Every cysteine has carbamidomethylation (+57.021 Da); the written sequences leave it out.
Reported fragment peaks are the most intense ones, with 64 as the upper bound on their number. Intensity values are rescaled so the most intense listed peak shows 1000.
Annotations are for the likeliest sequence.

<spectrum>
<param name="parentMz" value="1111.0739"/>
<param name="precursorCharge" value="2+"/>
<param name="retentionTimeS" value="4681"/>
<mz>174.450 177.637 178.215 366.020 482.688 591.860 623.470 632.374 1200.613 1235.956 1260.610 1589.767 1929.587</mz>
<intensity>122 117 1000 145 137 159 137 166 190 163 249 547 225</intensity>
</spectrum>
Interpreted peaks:
- 1200.61: y11
- 1589.77: y14
- 632.37: b4
Putative peptide: YK(gg)LLPEYPGVLSDVQEEK
Assignment confidence: 60%
Alternatives: other (confidence 40%)
Neutral mass: 2220.133 Da

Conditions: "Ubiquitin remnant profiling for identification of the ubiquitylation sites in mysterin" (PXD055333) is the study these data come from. organism=Homo sapiens. Experimental condition: strain: HEK293T; material: cells; genotype: mysterin RZ finger mutant (H4509A) overexpression; extract: K-ε-GG ubiquitin remnant peptide enrichment. The protein sample was treated with trypsin for digestion. Fragment spectra were generated by HCD and measured on Orbitrap Fusion Lumos.